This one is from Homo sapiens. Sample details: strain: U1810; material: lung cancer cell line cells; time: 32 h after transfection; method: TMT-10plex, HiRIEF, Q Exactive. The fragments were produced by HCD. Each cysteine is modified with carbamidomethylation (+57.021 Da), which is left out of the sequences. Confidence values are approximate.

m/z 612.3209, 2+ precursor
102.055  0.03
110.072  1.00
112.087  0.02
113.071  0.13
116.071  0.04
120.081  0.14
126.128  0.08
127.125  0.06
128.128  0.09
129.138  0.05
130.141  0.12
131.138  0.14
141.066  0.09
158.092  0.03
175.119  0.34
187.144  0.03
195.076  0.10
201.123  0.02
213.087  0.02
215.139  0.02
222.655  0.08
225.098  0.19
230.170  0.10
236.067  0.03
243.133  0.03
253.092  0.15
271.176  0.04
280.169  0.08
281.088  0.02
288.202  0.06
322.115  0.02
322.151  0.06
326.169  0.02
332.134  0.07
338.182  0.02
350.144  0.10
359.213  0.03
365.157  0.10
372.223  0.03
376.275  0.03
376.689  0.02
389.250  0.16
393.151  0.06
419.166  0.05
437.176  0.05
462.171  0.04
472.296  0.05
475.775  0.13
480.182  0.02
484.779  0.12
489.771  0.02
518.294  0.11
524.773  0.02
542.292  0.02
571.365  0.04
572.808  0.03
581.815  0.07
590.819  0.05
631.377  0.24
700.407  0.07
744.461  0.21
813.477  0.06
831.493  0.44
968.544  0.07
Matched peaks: imm(E) 102.06 | imm(H) 110.07 | imm(R-NH3) 112.09 | a_1 113.07 | b_1 141.07 | y_1-NH3 158.09 | y_1 175.12 | internal TL-CO 187.14 | internal SI 201.12 | internal TL 215.14 | internal HS 225.10 | internal IE 243.13 | internal DH 253.09 | y_2-NH3 271.18 | y_2 288.20 | internal HSI 338.18 | a_3 365.16 | y_3-NH3 372.22 | y_3 389.25 | b_3 393.15 | b_4-H2O 462.17 | y_8-H2O(2+) 475.78 | b_4 480.18 | y_8(2+) 484.78 | y_4 518.29 | y_9(2+) 542.29 | y_5 631.38 | y_6 744.46 | y_7-H2O 813.48 | y_7 831.49 | y_8 968.54
Hits:
* (carb)-PDHSIIETLR | firm
Mods: carbamylation on the N-terminus
Calculated monoisotopic mass: 1222.6306 Da
Error: -2.7 ppm
Explained intensity: 67%
Protein's organism: Homo sapiens
Order not shown by the fragments: none